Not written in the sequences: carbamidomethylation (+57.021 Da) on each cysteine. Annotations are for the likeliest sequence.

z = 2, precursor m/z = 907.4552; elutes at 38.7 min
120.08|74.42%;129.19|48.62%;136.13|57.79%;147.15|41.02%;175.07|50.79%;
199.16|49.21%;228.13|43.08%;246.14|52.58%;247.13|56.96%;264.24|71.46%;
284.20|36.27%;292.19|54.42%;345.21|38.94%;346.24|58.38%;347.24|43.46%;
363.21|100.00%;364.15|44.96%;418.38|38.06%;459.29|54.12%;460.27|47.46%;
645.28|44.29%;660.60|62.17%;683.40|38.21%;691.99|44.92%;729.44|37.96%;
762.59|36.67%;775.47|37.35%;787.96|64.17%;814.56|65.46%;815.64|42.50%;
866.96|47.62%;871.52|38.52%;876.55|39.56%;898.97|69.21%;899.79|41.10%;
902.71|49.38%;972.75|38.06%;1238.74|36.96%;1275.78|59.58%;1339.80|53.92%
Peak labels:
* 175.07 = y1 +R
* 347.24 = y3 +AT
* 775.47 = y7
* 292.19 = b2 +QY
* 363.21 = b3 +A
* 345.21 = b3-H2O
* 459.29 = b4-NH3
* 264.24 = a2
* 136.13 = immonium Y
Candidate: QYAITSDIM(ox)DTVIATR (90%)
Modified residues: oxidation on M9
Chemical formula: C77H128N20O28S
Calculated mass: 1812.8928 Da
Mass error: +1.7 ppm
Intensity explained: 25%
Bonds covered: 5 of 15
Protein match: Phospho-2-dehydro-3-deoxyheptonate aldolase, Trp-sensitive (aroH, P57224)
Location: 24-39
Precursor neutral mass: 1812.896 Da
Order not fixed by the main ion series: Q1-Y2, I4-M9, D10-I13, A14-T15

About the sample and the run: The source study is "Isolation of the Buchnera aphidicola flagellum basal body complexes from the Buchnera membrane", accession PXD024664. In terms of species, the sample is from Buchnera aphidicola str. APS (Acyrthosiphon pisum). Experimental condition: strain: APS (symbiont of Acyrthosiphon pisum); material: Buchnera cells isolated from pea aphids; host: Acyrthosiphon pisum line LSR1, 4th instar. Protease for the digest: trypsin. Measured on Orbitrap Fusion. Fragments were measured at unit resolution, so match them within 0.5 m/z.